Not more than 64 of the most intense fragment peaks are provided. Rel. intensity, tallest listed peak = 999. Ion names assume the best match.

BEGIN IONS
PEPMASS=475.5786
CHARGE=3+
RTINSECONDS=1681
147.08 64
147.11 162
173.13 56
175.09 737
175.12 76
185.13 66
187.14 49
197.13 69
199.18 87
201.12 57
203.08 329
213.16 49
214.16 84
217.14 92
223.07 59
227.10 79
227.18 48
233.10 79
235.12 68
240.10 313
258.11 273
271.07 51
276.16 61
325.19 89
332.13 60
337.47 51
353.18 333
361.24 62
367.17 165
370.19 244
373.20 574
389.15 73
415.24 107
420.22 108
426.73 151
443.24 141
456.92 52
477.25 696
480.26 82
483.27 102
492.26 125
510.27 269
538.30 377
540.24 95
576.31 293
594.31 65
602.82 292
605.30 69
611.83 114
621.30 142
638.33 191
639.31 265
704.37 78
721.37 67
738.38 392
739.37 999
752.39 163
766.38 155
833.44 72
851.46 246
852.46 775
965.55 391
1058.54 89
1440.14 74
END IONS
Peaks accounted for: 147.11 (y1+ +K), 276.16 (y2+ +E), 373.20 (y3+ +P), 510.27 (y4+ +H), 638.33 (y5+ +Q), 739.37 (y6+ +T), 370.19 (y6++), 852.46 (y7+ +L), 426.73 (y7++), 965.55 (y8+ +L), 483.27 (y8++), 611.83 (y10++ +EQ), 203.08 (b2+ +AM), 332.13 (b3+ +E), 492.26 (y4-H2O+), 621.30 (y5-NH3+), 721.37 (y6-H2O+), 538.30 (y9-H2O++), 602.82 (y10-H2O++), 175.09 (a2+), 199.18 (internal-LL-CO), 227.10 (internal-PE), 227.18 (internal-LL), 235.12 (internal-HP), 367.17 (internal-TQH), 389.15 (internal-MEQ), 480.26 (internal-LTQH)
Sequence: AMEQLLTQHPEK - 99%
Mods: none | Formula: C61H101N17O20S | Error: +0.7 ppm | Explained intensity: 57% | Bonds covered: 10 of 11 | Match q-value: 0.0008 | Source protein: Alpha,alpha-trehalose-phosphate synthase [UDP-forming] 5 (TPS5, O23617) | Position in protein: 355-366 | Protein's organism: Arabidopsis thaliana | Precursor neutral mass: 1423.714 Da | Termini: one end was not made by the enzyme

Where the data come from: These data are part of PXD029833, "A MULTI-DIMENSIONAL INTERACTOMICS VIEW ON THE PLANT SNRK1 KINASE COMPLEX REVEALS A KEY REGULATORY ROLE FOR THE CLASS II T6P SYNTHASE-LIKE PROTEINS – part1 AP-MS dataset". The sample derives from Arabidopsis thaliana. Digest: trypsin.